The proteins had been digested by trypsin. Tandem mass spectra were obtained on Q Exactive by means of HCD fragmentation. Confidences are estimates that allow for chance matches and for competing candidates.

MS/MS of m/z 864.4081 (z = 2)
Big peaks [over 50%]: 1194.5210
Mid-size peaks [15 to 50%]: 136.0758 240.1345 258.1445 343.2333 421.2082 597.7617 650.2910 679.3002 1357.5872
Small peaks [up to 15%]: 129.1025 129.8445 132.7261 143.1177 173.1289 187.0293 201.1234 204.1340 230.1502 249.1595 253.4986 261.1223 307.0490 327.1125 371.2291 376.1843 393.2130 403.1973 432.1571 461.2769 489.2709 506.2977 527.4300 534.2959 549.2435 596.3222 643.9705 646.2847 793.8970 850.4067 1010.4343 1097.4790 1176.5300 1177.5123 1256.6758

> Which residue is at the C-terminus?
Residue: lysine (K).

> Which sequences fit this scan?
ISGIYPSC[Carbamidomethyl]SITC[Carbamidomethyl]NAGK
Certainty: secure, 99%

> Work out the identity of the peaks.
129.1025 = y1-H2O, 136.0758 = Y immonium, 173.1289 = a2, 201.1234 = b2, 204.1340 = y2, 230.1502 = a3, 240.1345 = b3-H2O, 258.1445 = b3, 261.1223 = int. YP, 343.2333 = a4, 371.2291 = b4, 421.2082 = int. SGIY, 432.1571 = int. PSC[Carbamidomethyl]S, 506.2977 = a5, 534.2959 = b5, 549.2435 = y5, 597.7617 = y11^2+, 646.2847 = int. PSC[Carbamidomethyl]SIT, 650.2910 = y6, 679.3002 = y12^2+, 850.4067 = y8, 1010.4343 = y9, 1097.4790 = y10, 1194.5210 = y11, 1357.5872 = y12

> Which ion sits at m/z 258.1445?
The peak at m/z 258.1445 is assigned to b3, which represents the first 3 residues (ISG), charge 1+.

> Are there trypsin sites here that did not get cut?
No.

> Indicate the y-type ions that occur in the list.
y2, y5, y6, y8, y9, y10, y11 and y12.

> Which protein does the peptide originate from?
Phospholipase A2-like central domain-containing protein (NEMVEDRAFT_v1g39271, A7RYD7), residues 64 to 79.